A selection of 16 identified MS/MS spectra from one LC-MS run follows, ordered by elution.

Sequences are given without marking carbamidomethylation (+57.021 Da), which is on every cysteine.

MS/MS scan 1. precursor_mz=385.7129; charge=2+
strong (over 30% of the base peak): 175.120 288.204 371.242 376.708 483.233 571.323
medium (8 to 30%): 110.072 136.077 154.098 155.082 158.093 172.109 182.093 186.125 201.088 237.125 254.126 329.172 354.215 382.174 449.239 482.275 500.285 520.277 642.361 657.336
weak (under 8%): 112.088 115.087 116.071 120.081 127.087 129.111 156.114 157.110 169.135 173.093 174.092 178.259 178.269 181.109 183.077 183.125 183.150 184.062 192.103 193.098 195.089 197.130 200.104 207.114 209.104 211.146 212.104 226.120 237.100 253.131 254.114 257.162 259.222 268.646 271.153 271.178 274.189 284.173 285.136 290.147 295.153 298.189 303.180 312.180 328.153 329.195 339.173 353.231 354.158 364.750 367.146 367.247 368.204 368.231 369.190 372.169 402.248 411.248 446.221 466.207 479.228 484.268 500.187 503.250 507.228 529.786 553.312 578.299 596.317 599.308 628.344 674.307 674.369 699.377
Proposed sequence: QAAEPVR
P(correct): 0.99
Fragment ions: 175.120 y1+ +R, 274.189 y2+ +V, 371.242 y3+ +P, 500.285 y4+ +E, 571.323 y5+ +A, 642.361 y6+ +A, 200.104 b2+ +QA, 157.110 y1-H2O+, 158.093 y1-NH3+, 257.162 y2-NH3+, 353.231 y3-H2O+, 354.215 y3-NH3+, 482.275 y4-H2O+, 553.312 y5-H2O+, 182.093 b2-H2O+, 183.077 b2-NH3+, 253.131 b3-H2O+, 254.114 b3-NH3+, 382.174 b4-H2O+, 479.228 b5-H2O+, 578.299 b6-H2O+, 172.109 a2+, 376.708 precursor-H2O++, 169.135 int PV-CO, 173.093 int AE-CO, 197.130 int PV, 201.088 int AE, 112.088 imm. R-NH3

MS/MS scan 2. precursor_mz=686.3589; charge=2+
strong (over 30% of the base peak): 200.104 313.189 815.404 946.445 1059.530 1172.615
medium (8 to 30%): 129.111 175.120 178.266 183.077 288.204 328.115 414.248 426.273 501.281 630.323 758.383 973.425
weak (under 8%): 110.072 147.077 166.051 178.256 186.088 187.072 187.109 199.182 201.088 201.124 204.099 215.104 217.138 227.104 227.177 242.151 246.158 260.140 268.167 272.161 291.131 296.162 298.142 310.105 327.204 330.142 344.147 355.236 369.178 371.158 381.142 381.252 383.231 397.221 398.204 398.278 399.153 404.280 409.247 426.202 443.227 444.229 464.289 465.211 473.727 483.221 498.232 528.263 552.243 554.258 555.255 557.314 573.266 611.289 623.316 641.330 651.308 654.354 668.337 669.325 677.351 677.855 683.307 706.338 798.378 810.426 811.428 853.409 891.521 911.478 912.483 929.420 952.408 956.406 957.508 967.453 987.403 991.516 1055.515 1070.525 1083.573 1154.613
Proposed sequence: AQLLMGQESPAAR
P(correct): 0.99
Fragment ions: 175.120 y1+ +R, 246.158 y2+ +A, 414.248 y4+ +PA, 501.281 y5+ +S, 630.323 y6+ +E, 758.383 y7+ +Q, 815.404 y8+ +G, 946.445 y9+ +M, 473.727 y9++, 1059.530 y10+ +L, 1172.615 y11+ +L, 200.104 b2+ +AQ, 313.189 b3+ +L, 426.273 b4+ +L, 557.314 b5+ +M, 1055.515 b10+, 397.221 y4-NH3+, 798.378 y8-NH3+, 929.420 y9-NH3+, 465.211 y9-NH3++, 1154.613 y11-H2O+, 183.077 b2-NH3+, 296.162 b3-NH3+, 409.247 b4-NH3+, 398.278 a4+, 677.351 precursor-H2O++, 186.088 int GQ, 199.182 int LL-CO, 227.177 int LL, 242.151 int QL, 355.236 int QLL

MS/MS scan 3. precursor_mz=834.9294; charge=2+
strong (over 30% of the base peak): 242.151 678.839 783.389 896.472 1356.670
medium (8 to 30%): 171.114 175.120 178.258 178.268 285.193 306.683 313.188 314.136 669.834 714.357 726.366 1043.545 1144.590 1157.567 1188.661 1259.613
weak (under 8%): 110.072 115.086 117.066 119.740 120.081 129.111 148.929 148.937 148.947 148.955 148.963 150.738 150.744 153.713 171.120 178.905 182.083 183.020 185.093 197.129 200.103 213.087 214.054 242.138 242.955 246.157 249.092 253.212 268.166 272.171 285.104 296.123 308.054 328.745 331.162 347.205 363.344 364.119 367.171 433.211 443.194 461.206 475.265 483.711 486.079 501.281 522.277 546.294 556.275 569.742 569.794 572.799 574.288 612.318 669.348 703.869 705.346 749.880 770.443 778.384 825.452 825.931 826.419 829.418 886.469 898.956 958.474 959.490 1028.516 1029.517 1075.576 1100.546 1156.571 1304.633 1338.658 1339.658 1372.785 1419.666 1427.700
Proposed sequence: IGAAPDTFLGGGHQTAR
P(correct): 0.99
Fragment ions: 175.120 y1+ +R, 246.157 y2+ +A, 347.205 y3+ +T, 475.265 y4+ +Q, 612.318 y5+ +H, 669.348 y6+ +G, 726.366 y7+ +G, 783.389 y8+ +G, 896.472 y9+ +L, 1043.545 y10+ +F, 522.277 y10++, 1144.590 y11+ +T, 572.799 y11++, 1259.613 y12+ +D, 1356.670 y13+ +P, 678.839 y13++, 1427.700 y14+ +A, 714.357 y14++, 749.880 y15++ +A, 778.384 y16++ +G, 171.114 b2+ +IG, 242.151 b3+ +A, 313.188 b4+ +A, 886.469 b9+, 1338.658 y13-H2O+, 669.834 y13-H2O++, 705.346 y14-H2O++, 1304.633 b14-H2O+, 285.193 a4+, 825.931 precursor-H2O++, 826.419 precursor-NH3++, 185.093 int PD-CO, 200.103 int GAA, 213.087 int PD, 296.123 int PDT-H2O, 314.136 int PDT, 367.171 int HQT, 461.206 int PDTF, 574.288 int PDTFL, 110.072 imm. H, 120.081 imm. F

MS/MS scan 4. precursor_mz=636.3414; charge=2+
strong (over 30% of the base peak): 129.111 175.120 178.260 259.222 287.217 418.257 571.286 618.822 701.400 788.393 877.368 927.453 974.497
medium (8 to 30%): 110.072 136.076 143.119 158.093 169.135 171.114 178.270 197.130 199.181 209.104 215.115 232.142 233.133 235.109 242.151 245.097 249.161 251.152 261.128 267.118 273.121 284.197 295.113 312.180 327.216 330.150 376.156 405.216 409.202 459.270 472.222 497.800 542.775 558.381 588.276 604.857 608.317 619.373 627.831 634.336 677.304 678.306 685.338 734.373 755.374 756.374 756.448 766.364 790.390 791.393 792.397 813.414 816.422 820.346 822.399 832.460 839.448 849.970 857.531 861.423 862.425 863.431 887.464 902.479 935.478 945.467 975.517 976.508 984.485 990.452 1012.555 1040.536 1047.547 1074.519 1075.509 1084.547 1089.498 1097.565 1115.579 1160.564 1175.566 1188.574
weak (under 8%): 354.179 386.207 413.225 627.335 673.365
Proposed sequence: GIREDLENIGR
P(correct): 0.99
Fragment ions: 175.120 y1+ +R, 232.142 y2+ +G, 459.270 y4+ +NI, 701.400 y6+ +LE, 816.422 y7+ +D, 945.467 y8+ +E, 171.114 b2+ +GI, 327.216 b3+ +R, 571.286 b5+ +ED, 813.414 b7+ +LE, 927.453 b8+ +N, 1040.536 b9+ +I, 1097.565 b10+ +G, 158.093 y1-NH3+, 215.115 y2-NH3+, 1084.547 y9-NH3+, 542.775 y9-NH3++, 143.119 a2+, 627.335 precursor-H2O++, 627.831 precursor-NH3++

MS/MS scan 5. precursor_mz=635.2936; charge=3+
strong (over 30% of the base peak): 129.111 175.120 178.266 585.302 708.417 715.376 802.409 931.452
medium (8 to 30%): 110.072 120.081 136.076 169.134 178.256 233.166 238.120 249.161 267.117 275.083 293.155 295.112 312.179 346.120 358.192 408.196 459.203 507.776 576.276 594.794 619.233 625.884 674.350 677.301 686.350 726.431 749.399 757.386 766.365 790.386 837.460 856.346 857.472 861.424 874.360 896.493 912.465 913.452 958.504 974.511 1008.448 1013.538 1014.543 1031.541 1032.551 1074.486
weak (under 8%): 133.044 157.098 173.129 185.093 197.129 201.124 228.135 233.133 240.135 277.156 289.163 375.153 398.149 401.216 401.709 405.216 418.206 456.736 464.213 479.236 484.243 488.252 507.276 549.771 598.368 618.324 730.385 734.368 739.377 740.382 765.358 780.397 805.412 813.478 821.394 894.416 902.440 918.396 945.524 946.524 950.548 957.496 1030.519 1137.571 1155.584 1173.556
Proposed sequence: CNAICPGTVESPSLQDR
P(correct): 0.99
Fragment ions: 175.120 y1+ +R, 418.206 y3+ +QD, 618.324 y5+ +SL, 715.376 y6+ +P, 358.192 y6++, 802.409 y7+ +S, 401.709 y7++, 931.452 y8+ +E, 1030.519 y9+ +V, 594.794 y11++ +GT, 275.083 b2+ +CN, 346.120 b3+ +A, 459.203 b4+ +I, 619.233 b5+ +C, 874.360 b8+ +PGT, 856.346 b8-H2O+, 133.044 a1+, 484.243 int PGTVE

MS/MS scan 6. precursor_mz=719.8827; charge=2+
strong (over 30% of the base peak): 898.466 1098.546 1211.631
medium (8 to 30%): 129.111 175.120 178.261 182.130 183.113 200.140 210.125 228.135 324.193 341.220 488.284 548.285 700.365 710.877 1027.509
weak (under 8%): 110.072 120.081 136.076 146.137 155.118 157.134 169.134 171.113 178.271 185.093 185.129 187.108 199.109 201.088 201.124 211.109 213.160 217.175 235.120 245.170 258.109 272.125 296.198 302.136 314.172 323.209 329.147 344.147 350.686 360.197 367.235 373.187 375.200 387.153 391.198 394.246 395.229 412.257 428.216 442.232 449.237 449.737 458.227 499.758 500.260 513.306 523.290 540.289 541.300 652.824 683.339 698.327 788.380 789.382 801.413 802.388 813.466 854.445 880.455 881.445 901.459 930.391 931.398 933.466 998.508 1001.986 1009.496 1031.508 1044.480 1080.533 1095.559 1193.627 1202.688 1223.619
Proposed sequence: QVLAEPTPDLAER
P(correct): 0.99
Fragment ions: 175.120 y1+ +R, 375.200 y3+ +AE, 488.284 y4+ +L, 700.365 y6+ +PD, 350.686 y6++, 801.413 y7+ +T, 898.466 y8+ +P, 449.737 y8++, 1027.509 y9+ +E, 1098.546 y10+ +A, 1211.631 y11+ +L, 228.135 b2+ +QV, 341.220 b3+ +L, 412.257 b4+ +A, 541.300 b5+ +E, 683.339 y6-NH3+, 880.455 y8-H2O+, 881.445 y8-NH3+, 1009.496 y9-H2O+, 1080.533 y10-H2O+, 1193.627 y11-H2O+, 210.125 b2-H2O+, 211.109 b2-NH3+, 323.209 b3-H2O+, 324.193 b3-NH3+, 394.246 b4-H2O+, 395.229 b4-NH3+, 523.290 b5-H2O+, 933.466 b9-H2O+, 200.140 a2+, 513.306 a5+, 710.877 precursor-H2O++, 157.134 int LA-CO, 171.113 int PT-CO, 185.129 int LA, 199.109 int PT, 201.088 int AE, 213.160 int VL, 314.172 int LAE

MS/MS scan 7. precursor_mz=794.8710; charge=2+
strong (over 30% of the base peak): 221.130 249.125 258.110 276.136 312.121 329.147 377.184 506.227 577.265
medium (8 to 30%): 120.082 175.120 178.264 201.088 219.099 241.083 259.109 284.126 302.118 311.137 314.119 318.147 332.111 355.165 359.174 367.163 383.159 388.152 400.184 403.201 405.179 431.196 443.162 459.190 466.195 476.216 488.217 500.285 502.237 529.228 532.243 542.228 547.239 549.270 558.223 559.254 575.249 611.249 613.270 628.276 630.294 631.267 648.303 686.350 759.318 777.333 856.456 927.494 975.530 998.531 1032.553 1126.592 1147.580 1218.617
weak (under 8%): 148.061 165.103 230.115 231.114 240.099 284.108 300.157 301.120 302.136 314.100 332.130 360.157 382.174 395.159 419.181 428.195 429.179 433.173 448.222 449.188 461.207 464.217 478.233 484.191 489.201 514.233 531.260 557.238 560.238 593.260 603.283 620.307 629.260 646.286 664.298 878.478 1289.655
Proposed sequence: DTDMQAAGLGEPIDR
P(correct): 0.90
Fragment ions: 175.120 y1+ +R, 500.285 y4+ +PID, 686.350 y6+ +GE, 856.456 y8+ +GL, 927.494 y9+ +A, 998.531 y10+ +A, 1126.592 y11+ +Q, 332.111 b3+ +DTD, 314.100 b3-H2O+

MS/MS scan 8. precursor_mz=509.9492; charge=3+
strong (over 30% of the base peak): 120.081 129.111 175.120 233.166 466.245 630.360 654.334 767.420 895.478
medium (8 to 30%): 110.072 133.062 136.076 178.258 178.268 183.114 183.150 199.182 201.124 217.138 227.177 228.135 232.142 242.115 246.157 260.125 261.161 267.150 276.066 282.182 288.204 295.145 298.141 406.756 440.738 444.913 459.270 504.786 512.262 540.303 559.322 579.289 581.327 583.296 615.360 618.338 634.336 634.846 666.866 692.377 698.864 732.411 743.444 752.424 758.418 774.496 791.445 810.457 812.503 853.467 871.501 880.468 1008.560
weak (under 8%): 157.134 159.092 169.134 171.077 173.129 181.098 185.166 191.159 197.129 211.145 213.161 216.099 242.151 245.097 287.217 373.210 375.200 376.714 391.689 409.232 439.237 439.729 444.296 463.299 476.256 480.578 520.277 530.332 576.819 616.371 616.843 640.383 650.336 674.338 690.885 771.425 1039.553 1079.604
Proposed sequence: FLSTALQLAAHEAR
P(correct): 0.99
Fragment ions: 175.120 y1+ +R, 246.157 y2+ +A, 375.200 y3+ +E, 512.262 y4+ +H, 583.296 y5+ +A, 654.334 y6+ +A, 767.420 y7+ +L, 895.478 y8+ +Q, 1008.560 y9+ +L, 504.786 y9++, 1079.604 y10+ +A, 540.303 y10++, 634.336 y12++ +ST, 690.885 y13++ +L, 261.161 b2+ +FL, 520.277 b5+ +STA, 439.237 y8-H2O++, 439.729 y8-NH3++, 615.360 b6-H2O+, 233.166 a2+, 242.115 int STA-H2O, 260.125 int STA, 373.210 int LSTA, 110.072 imm. H, 120.081 imm. F
Probably mixed in: MPM[Oxidation]LWTHGVNIGR [z=3] - 232.142 y2+, 459.270 y4+, 752.424 y7+, 853.467 y8+, 1039.553 y9+

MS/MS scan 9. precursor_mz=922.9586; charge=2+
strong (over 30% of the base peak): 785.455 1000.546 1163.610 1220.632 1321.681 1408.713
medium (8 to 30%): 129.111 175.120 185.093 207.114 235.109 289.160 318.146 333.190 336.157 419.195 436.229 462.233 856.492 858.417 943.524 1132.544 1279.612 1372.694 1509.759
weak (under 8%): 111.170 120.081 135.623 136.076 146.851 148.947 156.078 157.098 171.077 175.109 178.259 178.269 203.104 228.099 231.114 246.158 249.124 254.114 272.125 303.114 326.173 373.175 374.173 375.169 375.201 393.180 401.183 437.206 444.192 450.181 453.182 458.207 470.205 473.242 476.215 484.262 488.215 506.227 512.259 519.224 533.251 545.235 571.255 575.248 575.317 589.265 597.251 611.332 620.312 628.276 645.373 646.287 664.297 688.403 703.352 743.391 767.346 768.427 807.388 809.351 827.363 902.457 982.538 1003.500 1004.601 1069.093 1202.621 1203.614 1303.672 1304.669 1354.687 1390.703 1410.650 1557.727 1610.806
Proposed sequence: SFTTSTGYGSAPLIESAR
P(correct): 0.99
Fragment ions: 175.120 y1+ +R, 246.158 y2+ +A, 333.190 y3+ +S, 462.233 y4+ +E, 575.317 y5+ +I, 688.403 y6+ +L, 785.455 y7+ +P, 856.492 y8+ +A, 943.524 y9+ +S, 1000.546 y10+ +G, 1163.610 y11+ +Y, 1220.632 y12+ +G, 1321.681 y13+ +T, 1408.713 y14+ +S, 1509.759 y15+ +T, 1610.806 y16+ +T, 235.109 b2+ +SF, 336.157 b3+ +T, 437.206 b4+ +T, 768.427 y7-NH3+, 982.538 y10-H2O+, 1202.621 y12-H2O+, 1203.614 y12-NH3+, 1303.672 y13-H2O+, 1390.703 y14-H2O+, 318.146 b3-H2O+, 419.195 b4-H2O+, 506.227 b5-H2O+, 664.297 b7-H2O+, 827.363 b8-H2O+, 207.114 a2+, 175.109 int TT-CO, 185.093 int TT-H2O, 203.104 int TT, 231.114 int FT-H2O, 249.124 int FT, 120.081 imm. F, 136.076 imm. Y, 1304.669 y13-H2O+ isotope

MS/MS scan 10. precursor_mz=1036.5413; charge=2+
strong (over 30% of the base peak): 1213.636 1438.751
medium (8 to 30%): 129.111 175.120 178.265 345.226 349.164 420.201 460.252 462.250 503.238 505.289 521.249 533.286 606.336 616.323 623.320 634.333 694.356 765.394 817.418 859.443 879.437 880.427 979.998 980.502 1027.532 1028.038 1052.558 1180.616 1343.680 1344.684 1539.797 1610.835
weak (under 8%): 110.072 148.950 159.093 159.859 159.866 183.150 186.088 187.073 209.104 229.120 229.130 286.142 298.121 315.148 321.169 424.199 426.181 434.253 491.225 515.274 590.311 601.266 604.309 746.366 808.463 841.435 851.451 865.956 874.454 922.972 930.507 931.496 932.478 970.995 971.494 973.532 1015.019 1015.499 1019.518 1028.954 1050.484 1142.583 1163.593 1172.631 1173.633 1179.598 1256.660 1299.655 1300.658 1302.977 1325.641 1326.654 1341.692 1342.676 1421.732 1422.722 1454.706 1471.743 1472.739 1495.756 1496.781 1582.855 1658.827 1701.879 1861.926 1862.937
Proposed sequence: LPGGHATPQPWINVISNDR
P(correct): 0.99
Fragment ions: 175.120 y1+ +R, 491.225 y4+ +SND, 604.309 y5+ +I, 817.418 y7+ +NV, 930.507 y8+ +I, 1213.636 y10+ +PW, 1341.692 y11+ +Q, 1438.751 y12+ +P, 1539.797 y13+ +T, 1610.835 y14+ +A, 874.454 y15++ +H, 1861.926 y17+ +GG, 979.998 y18++ +P, 462.250 b5+, 533.286 b6+ +A, 634.333 b7+ +T, 859.443 b9+ +PQ, 1142.583 b11+ +PW, 1421.732 y12-NH3+, 922.972 y17-NH3++, 970.995 y18-H2O++, 971.494 y18-NH3++, 515.274 b6-H2O+, 616.323 b7-H2O+, 841.435 b9-H2O+, 183.150 a2+, 434.253 a5+, 505.289 a6+, 606.336 a7+, 1027.532 precursor-H2O++, 1028.038 precursor-NH3++, 209.104 int HA, 349.164 int PGGH, 420.201 int PGGHA, 521.249 int PGGHAT, 110.072 imm. H, 159.093 imm. W, 980.502 y18++ isotope, 1862.937 y17+ isotope

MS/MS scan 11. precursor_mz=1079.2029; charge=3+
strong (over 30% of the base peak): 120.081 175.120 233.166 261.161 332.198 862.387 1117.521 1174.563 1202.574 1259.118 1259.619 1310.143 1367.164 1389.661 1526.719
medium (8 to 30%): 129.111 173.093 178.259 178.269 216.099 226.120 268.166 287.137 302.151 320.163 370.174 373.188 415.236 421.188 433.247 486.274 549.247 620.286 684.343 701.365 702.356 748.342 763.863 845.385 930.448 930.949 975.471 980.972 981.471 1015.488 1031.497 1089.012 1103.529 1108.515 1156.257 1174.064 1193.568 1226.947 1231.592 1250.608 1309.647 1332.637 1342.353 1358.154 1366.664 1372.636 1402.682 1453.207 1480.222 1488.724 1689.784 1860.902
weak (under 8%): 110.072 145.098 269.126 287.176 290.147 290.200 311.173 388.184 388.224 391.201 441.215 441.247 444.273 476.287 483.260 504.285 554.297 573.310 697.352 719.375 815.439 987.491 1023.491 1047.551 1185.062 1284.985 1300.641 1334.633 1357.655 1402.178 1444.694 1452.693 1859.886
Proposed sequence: LFATANTIGLGDTTGLYHGTQQINQAQMDR
P(correct): 0.99
Fragment ions: 175.120 y1+ +R, 290.147 y2+ +D, 421.188 y3+ +M, 549.247 y4+ +Q, 620.286 y5+ +A, 748.342 y6+ +Q, 862.387 y7+ +N, 975.471 y8+ +I, 1103.529 y9+ +Q, 1231.592 y10+ +Q, 1332.637 y11+ +T, 1389.661 y12+ +G, 1526.719 y13+ +H, 763.863 y13++, 1689.784 y14+ +Y, 1859.886 y16+ +GL, 930.448 y16++, 980.972 y17++ +T, 1031.497 y18++ +T, 1089.012 y19++ +D, 1117.521 y20++ +G, 1174.064 y21++ +L, 1202.574 y22++ +G, 1259.118 y23++ +I, 1309.647 y24++ +T, 1366.664 y25++ +N, 1402.178 y26++ +A, 1452.693 y27++ +T, 261.161 b2+ +LF, 332.198 b3+ +A, 433.247 b4+ +T, 504.285 b5+ +A, 719.375 b7+ +NT, 1372.636 y12-NH3+, 1108.515 y20-H2O++, 1193.568 y22-H2O++, 1250.608 y23-NH3++, 1300.641 y24-H2O++, 1357.655 y25-H2O++, 1358.154 y25-NH3++, 415.236 b4-H2O+, 486.274 b5-H2O+, 701.365 b7-H2O+, 815.439 b8-NH3+, 233.166 a2+, 476.287 a5+, 145.098 int AT-CO, 173.093 int AT, 216.099 int NT, 269.126 int TAN-H2O, 287.137 int TAN, 302.151 int FAT-H2O, 320.163 int FAT, 388.184 int TANT, 391.201 int FATA, 110.072 imm. H, 120.081 imm. F, 930.949 y16++ isotope, 981.471 y17++ isotope, 1174.563 y21++ isotope, 1259.619 y23++ isotope, 1310.143 y24++ isotope, 1367.164 y25++ isotope, 1860.902 y16+ isotope

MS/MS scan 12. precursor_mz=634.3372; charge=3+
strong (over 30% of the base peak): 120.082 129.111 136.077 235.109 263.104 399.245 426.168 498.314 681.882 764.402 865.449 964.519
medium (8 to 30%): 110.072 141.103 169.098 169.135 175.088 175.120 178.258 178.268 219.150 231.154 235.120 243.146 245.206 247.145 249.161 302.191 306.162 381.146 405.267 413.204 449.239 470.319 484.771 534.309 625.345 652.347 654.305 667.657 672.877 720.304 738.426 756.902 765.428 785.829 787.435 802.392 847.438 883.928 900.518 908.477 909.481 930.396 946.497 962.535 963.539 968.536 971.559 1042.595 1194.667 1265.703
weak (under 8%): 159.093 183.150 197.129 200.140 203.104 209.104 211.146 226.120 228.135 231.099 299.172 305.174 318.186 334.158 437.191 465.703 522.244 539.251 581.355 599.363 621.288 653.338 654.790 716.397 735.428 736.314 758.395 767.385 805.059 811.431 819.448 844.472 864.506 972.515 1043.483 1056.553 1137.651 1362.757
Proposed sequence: VPDGANVAANQVLYNLSR
P(correct): 0.90
Fragment ions: 175.120 y1+ +R, 652.347 y5+, 765.428 y6+ +L, 864.506 y7+ +V, 197.129 b2+ +VP, 653.338 b7+, 758.395 y14-NH3++, 169.135 a2+, 136.077 imm. Y

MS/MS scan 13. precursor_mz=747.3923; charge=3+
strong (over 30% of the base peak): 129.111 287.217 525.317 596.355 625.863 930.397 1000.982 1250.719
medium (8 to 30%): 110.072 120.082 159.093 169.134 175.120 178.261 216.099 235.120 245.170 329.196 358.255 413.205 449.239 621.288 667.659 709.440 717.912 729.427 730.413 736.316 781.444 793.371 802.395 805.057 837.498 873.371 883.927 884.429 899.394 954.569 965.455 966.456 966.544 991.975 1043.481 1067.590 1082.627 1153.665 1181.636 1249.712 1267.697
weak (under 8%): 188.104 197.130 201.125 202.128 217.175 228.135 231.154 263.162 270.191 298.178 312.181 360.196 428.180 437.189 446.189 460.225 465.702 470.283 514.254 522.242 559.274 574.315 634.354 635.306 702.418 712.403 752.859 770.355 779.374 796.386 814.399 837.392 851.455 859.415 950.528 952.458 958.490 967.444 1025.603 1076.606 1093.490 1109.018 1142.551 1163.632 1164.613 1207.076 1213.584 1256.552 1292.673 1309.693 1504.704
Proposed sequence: NTTELSSVVQNTEQLAPVGPR
P(correct): 0.99
Fragment ions: 175.120 y1+ +R, 329.196 y3+ +GP, 525.317 y5+ +PV, 263.162 y5++, 596.355 y6+ +A, 709.440 y7+ +L, 837.498 y8+ +Q, 966.544 y9+ +E, 1067.590 y10+ +T, 1181.636 y11+ +N, 1309.693 y12+ +Q, 216.099 b2+ +NT, 446.189 b4+ +TE, 559.274 b5+ +L, 1163.632 y11-H2O+, 1164.613 y11-NH3+, 1292.673 y12-NH3+, 428.180 b4-H2O+, 814.399 b8-H2O+, 188.104 a2+

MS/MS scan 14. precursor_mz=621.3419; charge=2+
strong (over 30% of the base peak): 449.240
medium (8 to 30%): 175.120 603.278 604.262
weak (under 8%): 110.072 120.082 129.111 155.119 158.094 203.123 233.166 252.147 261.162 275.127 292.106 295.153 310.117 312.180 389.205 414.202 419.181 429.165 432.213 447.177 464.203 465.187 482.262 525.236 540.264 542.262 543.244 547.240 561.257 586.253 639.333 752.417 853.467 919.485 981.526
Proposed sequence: IFQTLVAYMR
P(correct): 0.99
Fragment ions: 175.120 y1+ +R, 540.264 y4+ +AYM, 639.333 y5+ +V, 752.417 y6+ +L, 853.467 y7+ +T, 981.526 y8+ +Q, 261.162 b2+ +IF, 158.094 y1-NH3+, 482.262 y8-H2O++, 233.166 a2+, 120.082 imm. F

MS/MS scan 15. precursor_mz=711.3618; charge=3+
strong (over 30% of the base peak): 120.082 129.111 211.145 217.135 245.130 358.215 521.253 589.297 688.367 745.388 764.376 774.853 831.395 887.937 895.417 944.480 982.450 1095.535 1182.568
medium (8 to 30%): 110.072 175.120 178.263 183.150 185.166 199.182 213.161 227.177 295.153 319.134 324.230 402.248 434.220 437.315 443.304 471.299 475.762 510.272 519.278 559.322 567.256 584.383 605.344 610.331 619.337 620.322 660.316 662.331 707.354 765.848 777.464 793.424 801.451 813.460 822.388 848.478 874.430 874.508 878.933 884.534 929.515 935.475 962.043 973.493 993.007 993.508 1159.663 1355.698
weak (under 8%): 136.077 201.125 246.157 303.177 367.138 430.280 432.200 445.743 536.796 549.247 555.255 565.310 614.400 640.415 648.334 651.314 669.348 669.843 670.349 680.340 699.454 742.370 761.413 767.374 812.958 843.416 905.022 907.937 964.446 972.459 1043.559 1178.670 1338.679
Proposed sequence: FPLILGGDHSLSMGSVSGMAR
P(correct): 0.99
Fragment ions: 175.120 y1+ +R, 246.157 y2+ +A, 434.220 y4+ +GM, 521.253 y5+ +S, 620.322 y6+ +V, 707.354 y7+ +S, 764.376 y8+ +G, 895.417 y9+ +M, 982.450 y10+ +S, 1095.535 y11+ +L, 1182.568 y12+ +S, 660.316 y13++ +H, 774.853 y16++ +GGD, 831.395 y17++ +L, 887.937 y18++ +I, 944.480 y19++ +L, 993.007 y20++ +P, 245.130 b2+ +FP, 358.215 b3+ +L, 471.299 b4+ +I, 584.383 b5+ +L, 813.460 b8+ +GGD, 475.762 b9++ +H, 519.278 b10++ +S, 619.337 b12++ +LS, 964.446 y10-H2O+, 651.314 y13-H2O++, 765.848 y16-H2O++, 822.388 y17-H2O++, 878.933 y18-H2O++, 935.475 y19-H2O++, 510.272 b10-H2O++, 610.331 b12-H2O++, 217.135 a2+, 443.304 a4+, 183.150 int PL-CO, 199.182 int LI-CO, 201.125 int SL, 211.145 int PL, 227.177 int LI, 324.230 int PLI, 367.138 int GGDH, 437.315 int PLIL, 110.072 imm. H, 120.082 imm. F, 993.508 y20++ isotope

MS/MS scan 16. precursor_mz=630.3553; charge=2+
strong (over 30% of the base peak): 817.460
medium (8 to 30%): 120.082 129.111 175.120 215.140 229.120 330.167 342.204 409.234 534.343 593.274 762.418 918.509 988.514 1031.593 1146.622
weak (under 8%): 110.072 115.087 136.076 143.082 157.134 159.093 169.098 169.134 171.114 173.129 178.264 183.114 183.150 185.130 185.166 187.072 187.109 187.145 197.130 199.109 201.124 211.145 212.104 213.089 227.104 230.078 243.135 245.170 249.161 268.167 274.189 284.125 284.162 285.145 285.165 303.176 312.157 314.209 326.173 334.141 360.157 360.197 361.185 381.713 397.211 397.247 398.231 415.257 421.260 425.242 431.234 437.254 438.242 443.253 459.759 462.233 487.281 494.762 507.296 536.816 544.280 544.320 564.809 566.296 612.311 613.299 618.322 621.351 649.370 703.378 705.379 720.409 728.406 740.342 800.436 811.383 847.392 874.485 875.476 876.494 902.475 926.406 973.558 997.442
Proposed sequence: IDLTPADLFVR
P(correct): 0.99
Fragment ions: 175.120 y1+ +R, 274.189 y2+ +V, 421.260 y3+ +F, 534.343 y4+ +L, 649.370 y5+ +D, 720.409 y6+ +A, 817.460 y7+ +P, 409.234 y7++, 918.509 y8+ +T, 459.759 y8++, 1031.593 y9+ +L, 1146.622 y10+ +D, 229.120 b2+ +ID, 342.204 b3+ +L, 443.253 b4+ +T, 703.378 y6-NH3+, 800.436 y7-NH3+, 507.296 y9-H2O++, 564.809 y10-H2O++, 425.242 b4-H2O+, 201.124 a2+, 314.209 a3+, 415.257 a4+, 621.351 precursor-H2O++, 169.098 int PA, 171.114 int TP-CO, 187.072 int AD, 187.145 int LT-CO, 197.130 int LT-H2O, 199.109 int TP, 215.140 int LT, 284.125 int PAD, 312.157 int DLT-H2O, 330.167 int DLT, 397.211 int PADL, 544.280 int PADLF, 120.082 imm. F

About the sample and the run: The origin of the sample is Rhizobium etli CFN 42. Experimental condition: strain: CFN42; material: bacteroids from root nodules; setting: symbiosis with Phaseolus vulgaris; time: 18 days post-inoculation. Proteins were subjected to digestion with trypsin. Instrument and fragmentation method: LTQ, HCD.